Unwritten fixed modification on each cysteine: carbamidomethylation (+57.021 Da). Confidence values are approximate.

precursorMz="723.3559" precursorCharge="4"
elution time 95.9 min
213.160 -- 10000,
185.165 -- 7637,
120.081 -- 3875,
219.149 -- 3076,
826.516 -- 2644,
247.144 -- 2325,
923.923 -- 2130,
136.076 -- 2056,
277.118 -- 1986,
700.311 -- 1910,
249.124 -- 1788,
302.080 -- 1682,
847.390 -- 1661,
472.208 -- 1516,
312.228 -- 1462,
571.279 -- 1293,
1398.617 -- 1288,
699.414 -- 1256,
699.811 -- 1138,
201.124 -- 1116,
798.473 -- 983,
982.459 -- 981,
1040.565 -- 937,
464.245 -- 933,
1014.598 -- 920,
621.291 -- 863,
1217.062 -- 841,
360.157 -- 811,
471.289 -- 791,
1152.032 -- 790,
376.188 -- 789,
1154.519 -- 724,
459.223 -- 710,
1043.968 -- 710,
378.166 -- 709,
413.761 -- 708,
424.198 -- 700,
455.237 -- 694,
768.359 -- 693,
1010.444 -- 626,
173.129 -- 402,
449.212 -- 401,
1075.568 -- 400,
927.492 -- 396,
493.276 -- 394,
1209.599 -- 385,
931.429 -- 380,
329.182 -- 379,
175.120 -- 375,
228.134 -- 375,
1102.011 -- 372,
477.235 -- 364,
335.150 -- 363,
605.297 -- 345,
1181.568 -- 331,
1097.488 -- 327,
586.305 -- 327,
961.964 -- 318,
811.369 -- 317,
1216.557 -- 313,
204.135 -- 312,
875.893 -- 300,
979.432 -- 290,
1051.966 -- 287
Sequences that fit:
#1 VLVFETVQQPHDVPFGSYFEVHCR (99%)
Calculated mass: 2889.3908 Da | Precursor error: +1.3 ppm | Matched intensity: 76% | Cleavages seen: 16 of 23 | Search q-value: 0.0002 | Protein: BAG-associated GRAM protein 1 (BAGP1, Q8W4D4) | Location: 491-514 | Stretches of unproven order: V1-L2, T6-V7, P10-V13, P14-F15
Peak identities: Imm-F = 120.081; Imm-Y = 136.076; TV-CO internal = 173.129; y1 = 175.120; a2 = 185.165; TV internal = 201.124; b2 = 213.160; VF-CO internal = 219.149; VQ internal = 228.134; VF internal = 247.144; FE-CO internal = 249.124; FE internal = 277.118; b3 = 312.228; TVQ internal = 329.182; y2 = 335.150; FET-H2O internal = 360.157; VFE internal = 376.188; FET internal = 378.166; y6 2+ = 424.198; PHDV internal = 449.212; DVPF internal = 459.223; y3 = 472.208; VFET internal = 477.235; y4 = 571.279; y11 2+ = 699.811; y5 = 700.311; y19 3+ = 768.359; y20 3+ = 811.369; y6 = 847.390; y15 2+ = 923.923; y16-NH3 2+ = 979.432; y7 = 1010.444; y17 2+ = 1051.966; y8 = 1097.488; y19 2+ = 1152.032; y9 = 1154.519; y20 2+ = 1216.557; y20 2+ 13C = 1217.062; y11 = 1398.617

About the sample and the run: Taxon: Arabidopsis thaliana. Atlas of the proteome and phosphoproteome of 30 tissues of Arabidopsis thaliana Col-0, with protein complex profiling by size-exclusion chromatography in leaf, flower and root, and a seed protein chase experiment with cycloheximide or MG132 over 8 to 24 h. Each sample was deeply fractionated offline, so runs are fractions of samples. Sample details: strain: Columbia-0; genotype: wild type. Cleavage enzyme: trypsin. MS instrument: Q Exactive HF | fragmentation: HCD.